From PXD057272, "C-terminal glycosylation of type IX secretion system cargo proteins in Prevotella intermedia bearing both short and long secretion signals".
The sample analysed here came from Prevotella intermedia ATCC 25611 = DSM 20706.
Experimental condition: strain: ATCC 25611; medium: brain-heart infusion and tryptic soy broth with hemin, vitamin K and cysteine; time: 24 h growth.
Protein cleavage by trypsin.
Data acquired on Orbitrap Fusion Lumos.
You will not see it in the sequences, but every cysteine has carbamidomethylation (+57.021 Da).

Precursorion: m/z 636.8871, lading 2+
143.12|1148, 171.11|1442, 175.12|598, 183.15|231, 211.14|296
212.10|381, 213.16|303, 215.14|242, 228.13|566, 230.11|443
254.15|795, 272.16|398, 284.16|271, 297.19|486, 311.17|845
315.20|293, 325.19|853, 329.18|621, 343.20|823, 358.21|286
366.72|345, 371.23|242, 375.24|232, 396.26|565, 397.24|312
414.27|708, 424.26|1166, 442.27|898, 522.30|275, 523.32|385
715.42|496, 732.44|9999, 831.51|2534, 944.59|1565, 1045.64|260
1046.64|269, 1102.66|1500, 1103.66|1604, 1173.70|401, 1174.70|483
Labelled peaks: [(175.12, "y1+"), (375.24, "y3+"), (522.30, "y4+"), (732.44, "y6+"), (366.72, "y6++"), (831.51, "y7+"), (944.59, "y8+"), (1045.64, "y9+"), (523.32, "y9++"), (1102.66, "y10+"), (1173.70, "y11+"), (171.11, "b2+"), (228.13, "b3+"), (329.18, "b4+"), (442.27, "b5+"), (358.21, "y3-NH3+"), (715.42, "y6-NH3+"), (311.17, "b4-H2O+"), (424.26, "b5-H2O+"), (143.12, "a2+"), (414.27, "a5+"), (183.15, "int PL-CO"), (211.14, "int PL"), (212.10, "int AGT-H2O"), (213.16, "int LV"), (215.14, "int TL"), (230.11, "int AGT"), (254.15, "int GTL-H2O"), (272.16, "int GTL"), (343.20, "int AGTL"), (371.23, "int GTLV"), (1046.64, "y9+ 13C"), (1103.66, "y10+ 13C"), (1174.70, "y11+ 13C")]
Proposed peptide: VAGTLVPLFSLR, 0.99
Elemental formula: C60H101N15O15
Theoretical neutral mass: 1271.7602 Da
Precursor mass error: -0.4 ppm
Matched intensity: 92%
Bonds covered: 9 of 11
Precursor neutral mass: 1271.760 Da